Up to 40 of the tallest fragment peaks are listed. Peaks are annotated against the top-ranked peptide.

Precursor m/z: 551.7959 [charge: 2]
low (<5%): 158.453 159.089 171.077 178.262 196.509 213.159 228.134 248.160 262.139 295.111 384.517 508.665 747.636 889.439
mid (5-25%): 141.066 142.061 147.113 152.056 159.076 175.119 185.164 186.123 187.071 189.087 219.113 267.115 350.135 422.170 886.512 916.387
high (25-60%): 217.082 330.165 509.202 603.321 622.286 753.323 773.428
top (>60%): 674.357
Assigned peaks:
* 175.119 = y1
* 185.164 = LV-CO internal
* 189.087 = a2
* 213.159 = LV internal
* 217.082 = b2
* 228.134 = NL internal
* 330.165 = b3
* 603.321 = y6
* 674.357 = y7
* 773.428 = y8
* 886.512 = y9
Candidate sequences:
  SELVAGSGNLR	very high
Modified residues: none
Theoretical neutral mass: 1101.5778 Da
Precursor error: -0.5 ppm
Share of listed intensity explained: 50%
Backbone bonds with an ion: 5 of 10
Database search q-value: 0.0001
Measured neutral mass: 1101.577 Da
Order taken from the database: S1-E2, G6-L10

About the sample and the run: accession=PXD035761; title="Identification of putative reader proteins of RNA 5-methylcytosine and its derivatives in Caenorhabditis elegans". Source organism: Caenorhabditis elegans. Sample details: material: whole worm lysate, RNA bait pulldown; time: gravid adult; medium: NGM plates with E. coli HB101. Proteins were cut into peptides with trypsin. The measurements were made on Q Exactive. The peak lists were processed by MaxQuant, which moves fragments of known charge to their 1+ m/z.